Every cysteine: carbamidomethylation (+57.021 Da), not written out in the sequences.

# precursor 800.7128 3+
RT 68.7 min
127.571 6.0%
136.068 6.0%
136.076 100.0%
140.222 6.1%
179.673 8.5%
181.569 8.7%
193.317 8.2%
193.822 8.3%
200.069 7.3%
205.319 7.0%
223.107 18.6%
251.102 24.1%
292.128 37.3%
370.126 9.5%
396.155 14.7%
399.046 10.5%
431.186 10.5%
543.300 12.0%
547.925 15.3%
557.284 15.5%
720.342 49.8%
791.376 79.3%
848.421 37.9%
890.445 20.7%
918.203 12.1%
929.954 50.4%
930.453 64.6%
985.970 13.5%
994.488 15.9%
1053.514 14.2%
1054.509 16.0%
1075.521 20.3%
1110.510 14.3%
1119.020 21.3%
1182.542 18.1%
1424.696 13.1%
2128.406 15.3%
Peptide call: YSYQYTVANKEYVAYSHTGR
Posterior probability: 99%
PTMs: none
Elemental formula: C109H154N28O34
Monoisotopic mass: 2399.1182 Da
Precursor error: -0.7 ppm
Share of listed intensity explained: 78%
Protein: Endoplasmic reticulum-Golgi intermediate compartment protein 1 (ERGIC1, Q969X5)
Protein positions: 205-224
Peak assignments: immonium Y = 136.076, y7 = 791.376, y16(2+) M+1 = 930.453, y16(2+) = 929.954, y6 = 720.342, y15(2+) = 848.421, internal YQ = 292.128, b2 = 251.102, y19(2+) = 1119.020, y8 = 890.445, y18(2+) = 1075.521, a2 = 223.107, y10 = 1182.542, y9 M+1 = 1054.509, y5 = 557.284, b3-H2O = 396.155, y19-NH3(2+) = 1110.510, y9 = 1053.514, y12 = 1424.696

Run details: The sample is from Homo sapiens. Peptides were generated by digestion with trypsin. Acquired with HCD fragmentation.